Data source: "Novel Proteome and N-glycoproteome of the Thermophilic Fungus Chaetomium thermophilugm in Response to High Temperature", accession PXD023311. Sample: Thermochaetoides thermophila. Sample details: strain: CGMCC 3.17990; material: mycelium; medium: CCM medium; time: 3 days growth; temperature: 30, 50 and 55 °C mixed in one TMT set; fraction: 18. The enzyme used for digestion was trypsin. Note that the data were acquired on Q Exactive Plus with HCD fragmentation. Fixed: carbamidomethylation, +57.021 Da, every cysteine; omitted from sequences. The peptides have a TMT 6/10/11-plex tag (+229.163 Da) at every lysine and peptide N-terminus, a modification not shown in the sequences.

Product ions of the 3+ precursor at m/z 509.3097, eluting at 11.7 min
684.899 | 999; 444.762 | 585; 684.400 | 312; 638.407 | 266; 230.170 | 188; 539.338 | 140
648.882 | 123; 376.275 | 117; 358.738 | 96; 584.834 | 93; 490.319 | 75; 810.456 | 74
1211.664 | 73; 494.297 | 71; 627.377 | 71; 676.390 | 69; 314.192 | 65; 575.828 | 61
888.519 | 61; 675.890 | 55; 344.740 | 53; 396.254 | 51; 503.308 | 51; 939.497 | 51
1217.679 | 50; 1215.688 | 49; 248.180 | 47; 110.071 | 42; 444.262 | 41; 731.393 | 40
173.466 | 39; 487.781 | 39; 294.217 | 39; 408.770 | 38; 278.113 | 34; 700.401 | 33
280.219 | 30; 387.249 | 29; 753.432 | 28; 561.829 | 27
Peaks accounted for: 376.28 y1 +K; 539.34 y2 +Y; 638.41 y3 +V; 753.43 y4 +D; 810.46 y5 +G; 939.50 y6 +E; 294.22 b1^2 +K; 358.74 b2^2 +E; 387.25 b3^2 +G; 888.52 b4 +D; 444.76 b4^2; 494.30 b5^2 +V; 575.83 b6^2 +Y; 503.31 parent-H2O^3; 230.17 whole tag
Peptide matches:
* KEGDVYK (secure)
Chemical formula: C61[13C]12H119N12[15N]3O19; Monoisotopic mass: 1524.9120 Da; Precursor mass error: -3.1 ppm; Share of listed intensity explained: 42%; Bond coverage: 6 of 6; Protein: Mitochondrial zinc maintenance protein 1, mitochondrial (CTHT_0006320, G0RYD7); Protein positions: 73-79; Measured neutral mass: 1524.907 Da; Residues the ladder does not order: none